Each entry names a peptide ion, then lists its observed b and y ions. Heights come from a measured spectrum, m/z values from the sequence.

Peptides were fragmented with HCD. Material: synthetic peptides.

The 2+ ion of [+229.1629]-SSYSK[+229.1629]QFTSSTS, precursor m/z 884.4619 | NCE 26
317.202	7	b1
404.234	4	b2
567.298	6	b3
570.327	13	b6^2+
643.861	26	b7^2+
694.385	52	b8^2+
726.364	4	y11^2+
737.901	43	b9^2+
781.417	60	b10^2+
831.941	100	b11^2+
1011.588	7	b5
1114.594	6	y8
1139.646	8	b6
1201.626	12	y9
1286.714	7	b7
1364.690	5	y10
1387.762	4	b8
1451.722	10	y11

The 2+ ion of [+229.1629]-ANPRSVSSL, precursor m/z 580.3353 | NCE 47
132.102	15	y1
219.134	16	y2
301.207	32	b1
334.706	23	b4^2+
378.222	7	b5^2+
415.250	100	b2
427.756	3	b6^2+
471.272	5	b7^2+
512.303	6	b3
514.788	8	b8^2+
745.420	17	y7
859.463	6	y8

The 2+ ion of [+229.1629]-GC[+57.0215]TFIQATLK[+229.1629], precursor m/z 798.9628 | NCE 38
287.192	19	b1
376.276	100	y1
447.222	37	b2
489.360	48	y2
548.270	55	b3
590.407	42	y3
661.445	49	y4
695.338	99	b4
789.503	32	y5
808.422	60	b5
902.587	18	y6
936.481	55	b6
1007.518	29	b7
1049.656	10	y7
1108.566	19	b8
1150.703	5	y8
1221.650	5	b9

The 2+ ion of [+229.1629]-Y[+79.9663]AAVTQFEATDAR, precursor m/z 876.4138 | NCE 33
175.119	13	y1
246.156	100	y2
361.183	4	y3
462.231	3	y4
473.200	16	b1
533.268	15	y5
544.237	10	b2
615.274	18	b3
662.310	3	y6
714.343	23	b4
809.379	7	y7
815.390	5	b5
937.437	3	y8
943.449	7	b6
1038.485	11	y9
1090.517	4	b7
1137.553	4	y10
1208.591	5	y11
1219.560	6	b8
1279.628	5	y12
1290.597	2	b9
1506.672	9	b11
1577.709	2	b12

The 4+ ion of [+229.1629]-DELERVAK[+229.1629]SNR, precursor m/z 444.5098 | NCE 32
175.119	54	y1
345.197	65	b1
353.891	42	y7^3+
367.230	11	y4^2+
402.748	72	y5^2+
434.600	89	y9^3+
436.737	29	b5^2+
452.282	87	y6^2+
467.282	32	b8^3+
474.240	100	b2
477.614	87	y10^3+
496.293	21	b9^3+
534.307	89	b10^3+
587.324	52	b3
716.366	17	b4